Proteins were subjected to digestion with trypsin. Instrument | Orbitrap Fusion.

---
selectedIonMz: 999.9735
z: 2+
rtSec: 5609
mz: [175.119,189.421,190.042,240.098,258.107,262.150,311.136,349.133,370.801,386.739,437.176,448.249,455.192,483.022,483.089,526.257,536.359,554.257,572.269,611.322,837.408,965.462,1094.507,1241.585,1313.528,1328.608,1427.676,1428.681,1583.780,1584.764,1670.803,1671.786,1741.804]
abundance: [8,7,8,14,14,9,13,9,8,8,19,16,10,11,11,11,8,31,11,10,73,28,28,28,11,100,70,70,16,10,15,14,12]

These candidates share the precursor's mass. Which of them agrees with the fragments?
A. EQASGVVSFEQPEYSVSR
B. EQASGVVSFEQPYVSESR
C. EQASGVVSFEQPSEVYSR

A; EQASGVVSFEQPEYSVSR.

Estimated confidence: 99%
Marked peaks:
| m/z | ion |
|---|---|
| 175.119 | y1 |
| 240.098 | b2-18 |
| 258.107 | b2 |
| 262.150 | y2 |
| 311.136 | b3-18 |
| 448.249 | y4 |
| 455.192 | b5-18 |
| 554.257 | b6-18 |
| 572.269 | b6 |
| 611.322 | y5 |
| 837.408 | y7 |
| 965.462 | y8 |
| 1094.507 | y9 |
| 1241.585 | y10 |
| 1328.608 | y11 |
| 1427.676 | y12 |
| 1428.681 | y12 13C |
| 1583.780 | y14 |
| 1670.803 | y15 |
| 1741.804 | y16 |